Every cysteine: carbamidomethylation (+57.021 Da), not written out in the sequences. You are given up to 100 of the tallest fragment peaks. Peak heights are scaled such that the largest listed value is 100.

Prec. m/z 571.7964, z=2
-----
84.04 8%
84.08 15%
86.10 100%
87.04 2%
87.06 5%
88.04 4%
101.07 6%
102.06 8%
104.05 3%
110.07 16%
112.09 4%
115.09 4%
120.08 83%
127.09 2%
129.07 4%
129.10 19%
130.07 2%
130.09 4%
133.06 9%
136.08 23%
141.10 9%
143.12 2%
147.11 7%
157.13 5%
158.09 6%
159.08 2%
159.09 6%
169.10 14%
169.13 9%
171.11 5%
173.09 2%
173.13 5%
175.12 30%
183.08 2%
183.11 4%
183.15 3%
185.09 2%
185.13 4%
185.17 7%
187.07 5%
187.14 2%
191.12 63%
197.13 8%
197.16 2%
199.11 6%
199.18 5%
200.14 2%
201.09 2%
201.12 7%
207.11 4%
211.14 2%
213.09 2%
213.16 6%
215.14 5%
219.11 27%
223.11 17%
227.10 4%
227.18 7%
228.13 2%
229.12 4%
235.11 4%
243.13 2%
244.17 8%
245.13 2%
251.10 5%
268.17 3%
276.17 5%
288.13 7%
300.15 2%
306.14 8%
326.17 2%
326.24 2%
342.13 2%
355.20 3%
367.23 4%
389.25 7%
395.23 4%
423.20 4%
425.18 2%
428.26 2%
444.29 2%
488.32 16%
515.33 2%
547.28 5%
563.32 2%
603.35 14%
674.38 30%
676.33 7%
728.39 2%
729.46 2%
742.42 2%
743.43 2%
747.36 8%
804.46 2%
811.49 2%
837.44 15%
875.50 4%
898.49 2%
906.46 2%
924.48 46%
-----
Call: AFSYADVITR [99%]
PTMs: none; Molecular formula: C52H79N13O16; Theoretical neutral mass: 1141.5768 Da; Mass error: +1.3 ppm; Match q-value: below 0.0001; Taxon: Myxococcus xanthus; Order not shown by the fragments: A1-F2
Fragment matches: Imm-L/I = 86.10, Imm-F = 120.08, a2 = 191.12, y8 = 924.48, y1 = 175.12, y6 = 674.38, b2 = 219.11, Imm-Y = 136.08, int. SY-CO = 223.11, y4 = 488.32, y7 = 837.44, y5 = 603.35, int. IT-H2O = 197.13, b3 = 306.14, b3-H2O = 288.13, int. VI-CO = 185.17, y3 = 389.25, int. VI = 213.16, y1-NH3 = 158.09, int. AD = 187.07, int. IT = 215.14, y2 = 276.17, int. SY = 251.10, int. FS = 235.11, Imm-R-NH3 = 112.09, Imm-D = 88.04, int. FS-CO = 207.11, int. IT-CO = 187.14, int. AD-CO = 159.08, y8-H2O = 906.46

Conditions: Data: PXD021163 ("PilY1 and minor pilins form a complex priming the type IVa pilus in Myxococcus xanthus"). The origin of the sample is Myxococcus xanthus DK 1622. Sample details: strain: DK1622 derivative. Digestion protease: trypsin. Instrument for these spectra: Q Exactive.